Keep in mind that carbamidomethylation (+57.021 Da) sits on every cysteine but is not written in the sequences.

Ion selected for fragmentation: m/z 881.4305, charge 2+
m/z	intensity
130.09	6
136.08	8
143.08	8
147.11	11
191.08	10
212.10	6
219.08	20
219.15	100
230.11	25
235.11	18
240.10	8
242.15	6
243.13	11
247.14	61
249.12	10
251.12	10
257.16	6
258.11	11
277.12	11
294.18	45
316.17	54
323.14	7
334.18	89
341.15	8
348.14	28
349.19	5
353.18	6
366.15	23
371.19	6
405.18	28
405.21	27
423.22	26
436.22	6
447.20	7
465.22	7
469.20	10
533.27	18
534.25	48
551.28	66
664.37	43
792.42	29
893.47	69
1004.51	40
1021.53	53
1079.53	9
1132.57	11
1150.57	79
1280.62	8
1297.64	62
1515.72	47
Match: VFSMFEQTQIQEFK
Estimated confidence: confident, 99%
Other contenders: nothing close
Chemical formula: C81H120N18O24S; Backbone bonds with an ion: 12 of 13; Peptide ends: one end was not made by the enzyme; Residues whose order the peaks leave open: V1-F2
Marked peaks: y1 = 147.11, y2 = 294.18, y3 = 423.22, y4 = 551.28, y5 = 664.37, y6 = 792.42, y7 = 893.47, y8 = 1021.53, y9 = 1150.57, y10 = 1297.64, y12 = 1515.72, b2 = 247.14, b3 = 334.18, b4 = 465.22, y1-NH3 = 130.09, y3-H2O = 405.21, y4-H2O = 533.27, y4-NH3 = 534.25, y8-NH3 = 1004.51, y9-H2O = 1132.57, y10-NH3 = 1280.62, b3-H2O = 316.17, b4-H2O = 447.20, a2 = 219.15, int SM-CO = 191.08, int QT-H2O = 212.10, int SM = 219.08, int QT = 230.11, int FS = 235.11, int EQ-H2O = 240.10, int QI = 242.15, int FE-CO = 249.12, int EQ = 258.11, int FE = 277.12, int FSM-H2O = 348.14, int IQE-H2O = 353.18, int FSM = 366.15, int IQE = 371.19, int FEQ = 405.18

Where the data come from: Sample species: Mus musculus. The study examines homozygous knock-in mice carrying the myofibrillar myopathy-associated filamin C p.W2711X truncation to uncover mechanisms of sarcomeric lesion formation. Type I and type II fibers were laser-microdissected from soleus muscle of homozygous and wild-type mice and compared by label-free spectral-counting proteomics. The sample: material: soleus muscle fiber sarcoplasm, laser-microdissected; extract: tryptic digest. Protease used: trypsin. MS instrument: Q Exactive.